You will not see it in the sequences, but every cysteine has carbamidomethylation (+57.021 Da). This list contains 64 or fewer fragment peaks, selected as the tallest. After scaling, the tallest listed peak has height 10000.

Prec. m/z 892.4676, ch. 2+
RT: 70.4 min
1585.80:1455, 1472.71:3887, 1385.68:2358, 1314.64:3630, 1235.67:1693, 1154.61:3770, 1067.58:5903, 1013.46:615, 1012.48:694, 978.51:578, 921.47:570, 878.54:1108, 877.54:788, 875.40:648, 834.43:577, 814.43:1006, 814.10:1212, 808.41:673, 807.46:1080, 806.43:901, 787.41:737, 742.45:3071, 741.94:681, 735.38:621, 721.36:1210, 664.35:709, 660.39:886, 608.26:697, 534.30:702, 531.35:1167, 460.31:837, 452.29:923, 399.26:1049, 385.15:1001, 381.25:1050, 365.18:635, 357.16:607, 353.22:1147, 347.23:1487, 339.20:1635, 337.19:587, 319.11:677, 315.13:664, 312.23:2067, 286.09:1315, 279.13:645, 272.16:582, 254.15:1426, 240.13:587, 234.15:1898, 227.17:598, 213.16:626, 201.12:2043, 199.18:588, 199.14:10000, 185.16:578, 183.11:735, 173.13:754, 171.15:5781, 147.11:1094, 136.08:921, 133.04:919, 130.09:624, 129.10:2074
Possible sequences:
#1 VVLSACSPYFEALLSK	0.99
Elemental formula: C82H130N18O24S | Cleavages seen: 13 of 15 | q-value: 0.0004 | Species: Psylliodes chrysocephalus | Measured neutral mass: 1782.921 Da
Matched peaks: 199.14 (b2); 1067.58 (y9); 171.15 (a2); 1472.71 (y13); 1154.61 (y10); 1314.64 (y11); 1385.68 (y12); 129.10 (y1-H2O); 312.23 (b3); 201.12 (internal LS); 234.15 (y2); 347.23 (y3); 1585.80 (y14); 254.15 (internal LSA-H2O); 721.36 (internal PYFEAL); 531.35 (y5); 147.11 (y1); 807.46 (y7); 381.25 (b4-H2O); 399.26 (b4); 452.29 (b5-H2O); 136.08 (immonium Y); 133.04 (immonium C(cam)); 660.39 (y6); 460.31 (y4); 173.13 (internal LS-CO); 183.11 (internal LS-H2O); 534.30 (y9++); 319.11 (internal SAC); 213.16 (internal VL); 130.09 (y1-NH3); 227.17 (internal LL); 199.18 (internal LL-CO); 272.16 (internal LSA); 185.16 (internal VL-CO)

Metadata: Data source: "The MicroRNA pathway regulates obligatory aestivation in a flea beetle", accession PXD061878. This one is from Psylliodes chrysocephalus. Sample conditions: material: whole body, adult females (pool of 4). Peptides were produced with trypsin as the protease. Precursors were fragmented using HCD; instrument: Q Exactive.